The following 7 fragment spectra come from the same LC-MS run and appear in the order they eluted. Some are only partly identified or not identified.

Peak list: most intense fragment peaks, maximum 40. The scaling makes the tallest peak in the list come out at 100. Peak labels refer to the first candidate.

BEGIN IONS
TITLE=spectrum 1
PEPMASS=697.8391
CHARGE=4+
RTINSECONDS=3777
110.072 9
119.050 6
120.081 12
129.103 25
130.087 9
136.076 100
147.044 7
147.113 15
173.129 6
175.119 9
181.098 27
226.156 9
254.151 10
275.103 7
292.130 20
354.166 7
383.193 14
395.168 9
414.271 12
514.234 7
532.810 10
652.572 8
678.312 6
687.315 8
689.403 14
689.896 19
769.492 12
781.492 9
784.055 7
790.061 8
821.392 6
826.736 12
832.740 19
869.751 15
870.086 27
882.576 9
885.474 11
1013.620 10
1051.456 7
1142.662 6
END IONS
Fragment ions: y1 +K = 147.113, y8++ = 532.810, y19+++ = 832.740, b2 +YQ = 292.130, y1-H2O = 129.103, y1-NH3 = 130.087, b2-NH3 = 275.103, immonium H = 110.072, immonium F = 120.081, immonium Y = 136.076
Possible identities: {"YQEEFEHFQQELDKKKEEFQK picked at isotope +1": "60%", "something else": "40%"}

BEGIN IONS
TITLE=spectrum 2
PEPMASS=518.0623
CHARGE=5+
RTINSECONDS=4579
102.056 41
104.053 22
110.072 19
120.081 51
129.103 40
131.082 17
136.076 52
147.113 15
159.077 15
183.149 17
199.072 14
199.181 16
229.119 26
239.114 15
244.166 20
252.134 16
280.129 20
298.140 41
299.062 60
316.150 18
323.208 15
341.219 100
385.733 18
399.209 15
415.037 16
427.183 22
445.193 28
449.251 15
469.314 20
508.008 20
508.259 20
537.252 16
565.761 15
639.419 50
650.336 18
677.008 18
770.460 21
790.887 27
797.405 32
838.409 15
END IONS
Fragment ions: y1 +K = 147.113, y2 +P = 244.166, y3 +P = 341.219, y4 +K = 469.314, y6 +GI = 639.419, y7 +M = 770.460, y7++ = 385.733, y13++ = 790.887, y17+++ = 677.008, b3 +ESV = 316.150, b4 +E = 445.193, y1-H2O = 129.103, y3-H2O = 323.208, b2-H2O = 199.072, b3-H2O = 298.140, b4-H2O = 427.183, a1 = 102.056, int(VE) = 229.119, int(TH) = 239.114, int(PLTH) = 449.251, immonium M = 104.053, immonium H = 110.072, immonium Y = 136.076
Possible identities: {"ESVELPLTHPEYYEEMGIKPPK": "90%"}
Share of listed intensity explained: 63%; From protein: 26S proteasome regulatory subunit 4 (PSMC1, P62191); Organism: Homo sapiens

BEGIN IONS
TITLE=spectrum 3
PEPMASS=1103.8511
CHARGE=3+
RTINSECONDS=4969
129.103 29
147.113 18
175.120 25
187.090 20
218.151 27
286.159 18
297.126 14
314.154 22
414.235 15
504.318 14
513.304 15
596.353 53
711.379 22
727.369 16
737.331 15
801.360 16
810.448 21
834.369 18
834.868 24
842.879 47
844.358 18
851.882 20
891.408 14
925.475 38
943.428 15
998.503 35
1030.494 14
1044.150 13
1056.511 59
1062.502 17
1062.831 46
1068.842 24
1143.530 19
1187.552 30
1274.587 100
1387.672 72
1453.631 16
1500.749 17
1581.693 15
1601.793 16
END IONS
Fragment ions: y1 +K = 147.113, y2 +A = 218.151, y5 +HQI = 596.353, y6 +D = 711.379, y7 +V = 810.448, y8 +D = 925.475, y9 +M = 1056.511, y10 +M = 1187.552, y11 +S = 1274.587, y12 +L = 1387.672, y13 +I = 1500.749, y14 +T = 1601.793, y19++ = 1030.494, y1-H2O = 129.103
Possible identities: {"(carb)-MM(ox)VDKDGDVTVTNDGATILSMMDVDHQIAK": "50%", "(carb)-M(ox)MVDKDGDVTVTNDGATILSMMDVDHQIAK": "40%", "something else": "10%"}
The doubt is over which residue is modified.
From protein: T-complex protein 1 subunit epsilon (CCT5, P48643); Organism: Homo sapiens

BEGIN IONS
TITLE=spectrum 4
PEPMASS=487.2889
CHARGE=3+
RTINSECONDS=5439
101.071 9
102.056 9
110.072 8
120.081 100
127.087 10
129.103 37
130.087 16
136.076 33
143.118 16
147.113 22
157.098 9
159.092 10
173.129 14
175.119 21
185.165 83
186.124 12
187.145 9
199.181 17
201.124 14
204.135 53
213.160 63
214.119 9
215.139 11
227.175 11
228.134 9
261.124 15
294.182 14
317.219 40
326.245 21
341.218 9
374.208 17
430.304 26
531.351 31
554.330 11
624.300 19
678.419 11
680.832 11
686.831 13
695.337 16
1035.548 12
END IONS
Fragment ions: y1 +K = 147.113, y2 +G = 204.135, y3 +L = 317.219, y4 +L = 430.304, y5 +T = 531.351, y6 +F = 678.419, y10 = 1035.548, b2 +VL = 213.160, b3 +L = 326.245, y1-H2O = 129.103, y1-NH3 = 130.087, y2-H2O = 186.124, a2 = 185.165, int(VG) = 157.098, int(TL-CO) = 187.145, int(LL-CO) = 199.181, int(TL) = 215.139, int(LL) = 227.175, int(VGA) = 228.134, int(LVGA) = 341.218, immonium F = 120.081
Possible identities: {"VLLVGADNFTLLGK": "99%"}
Share of listed intensity explained: 69%; From protein: Large ribosomal subunit protein bL21m (MRPL21, Q7Z2W9); Organism: Homo sapiens

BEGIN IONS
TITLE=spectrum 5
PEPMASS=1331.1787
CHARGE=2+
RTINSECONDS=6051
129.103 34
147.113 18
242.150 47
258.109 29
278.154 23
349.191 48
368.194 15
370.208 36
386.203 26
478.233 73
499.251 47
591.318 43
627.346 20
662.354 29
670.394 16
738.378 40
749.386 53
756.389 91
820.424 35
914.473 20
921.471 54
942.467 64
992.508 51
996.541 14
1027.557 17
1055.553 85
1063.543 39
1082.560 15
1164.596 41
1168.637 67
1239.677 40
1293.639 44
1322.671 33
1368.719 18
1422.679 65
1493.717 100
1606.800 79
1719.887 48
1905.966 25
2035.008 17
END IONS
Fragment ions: y1 +K = 147.113, y2 +M = 278.154, y3 +A = 349.191, y4 +E = 478.233, y5 +I = 591.318, y6 +A = 662.354, y7 +S = 749.386, y8 +A = 820.424, y9 +T = 921.471, y10 +A = 992.508, y11 +A = 1063.543, y12 +T = 1164.596, y13 +E = 1293.639, y14 +E = 1422.679, y15 +A = 1493.717, y16 +L = 1606.800, y17 +L = 1719.887, y18 +W = 1905.966, y19 +E = 2035.008, b2 +LQ = 242.150, b3 +Q = 370.208, b4 +E = 499.251, b5 +K = 627.346, b6 +E = 756.389, b7 +W = 942.467, b8 +L = 1055.553, b9 +L = 1168.637, b10 +A = 1239.677, b11 +E = 1368.719, y1-H2O = 129.103, b6-H2O = 738.378, a7 = 914.473, a8 = 1027.557, precursor-NH3++ = 1322.671, int(QE) = 258.109, int(QEK-H2O) = 368.194, int(QEK) = 386.203
Possible identities: {"LQQEKEWLLAEETAATASAIEAMK": "99%"}
Share of listed intensity explained: 97%; From protein: TRIO and F-actin-binding protein (TRIOBP, Q9H2D6); Organism: Homo sapiens

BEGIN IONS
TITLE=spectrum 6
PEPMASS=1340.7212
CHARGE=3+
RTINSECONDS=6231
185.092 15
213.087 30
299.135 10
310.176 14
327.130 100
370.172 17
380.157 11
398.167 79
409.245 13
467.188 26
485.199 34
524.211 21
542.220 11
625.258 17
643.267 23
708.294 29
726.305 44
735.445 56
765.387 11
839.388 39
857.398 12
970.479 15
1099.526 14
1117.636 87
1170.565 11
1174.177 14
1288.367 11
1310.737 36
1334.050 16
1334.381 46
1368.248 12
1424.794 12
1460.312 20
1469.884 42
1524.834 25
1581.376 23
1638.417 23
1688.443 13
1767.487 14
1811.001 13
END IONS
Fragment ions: y2 +YK = 310.176, y3 +V = 409.245, y12 = 1469.884, y12++ = 735.445, y19++ = 1117.636, y20++ +L = 1174.177, y22++ +C(cam)I = 1310.737, y23++ +D = 1368.248, y24++ +L = 1424.794, y25++ +A = 1460.312, y26++ +E = 1524.834, y27++ +L = 1581.376, y29++ +TL = 1688.443, y31++ +GT = 1767.487, y32++ +S = 1811.001, y35+++ +GNA = 1288.367
Possible identities: {"(ac)-DGNASGTTLLEALDC(cam)ILPPTRPTDKPLRLPLQDVYK": "85%", "something else": "15%"}
Share of listed intensity explained: 38%

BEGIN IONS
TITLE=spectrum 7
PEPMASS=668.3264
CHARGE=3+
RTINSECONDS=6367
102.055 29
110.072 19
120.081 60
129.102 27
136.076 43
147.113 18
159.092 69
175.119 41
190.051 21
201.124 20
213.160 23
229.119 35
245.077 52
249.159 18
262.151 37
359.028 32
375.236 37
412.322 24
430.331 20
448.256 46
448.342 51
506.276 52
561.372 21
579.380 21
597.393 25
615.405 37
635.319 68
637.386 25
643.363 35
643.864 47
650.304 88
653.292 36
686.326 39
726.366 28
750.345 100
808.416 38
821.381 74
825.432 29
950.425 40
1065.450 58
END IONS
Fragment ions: y1 +R = 175.119, y2 +S = 262.151, y3 +L = 375.236, y4 +M = 506.276, y5 +E = 635.319, y6 +D = 750.345, y7 +A = 821.381, y8 +E = 950.425, y9 +D = 1065.450, b3 +(carb)-YIK = 448.256, b5 +MF = 726.366, b6 +V = 825.432, int(LS) = 201.124, int(VL) = 213.160, int(LD) = 229.119, int(DE) = 245.077, immonium E = 102.055, immonium F = 120.081, immonium Y = 136.076
Possible identities: {"(carb)-YIKMFVLDEADEMLSR": "99%"}
Share of listed intensity explained: 55%; From protein: Eukaryotic initiation factor 4A-I (EIF4A1, P60842); Organism: Homo sapiens

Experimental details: Sample from Homo sapiens. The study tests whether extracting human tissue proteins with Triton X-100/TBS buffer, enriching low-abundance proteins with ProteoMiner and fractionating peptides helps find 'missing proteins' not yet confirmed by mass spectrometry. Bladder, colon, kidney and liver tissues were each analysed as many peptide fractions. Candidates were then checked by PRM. Sample details: material: bladder tissue; method: LC-MS/MS, Q Exactive HF. Enzymatic digestion was performed using trypsin. Fragmented by HCD.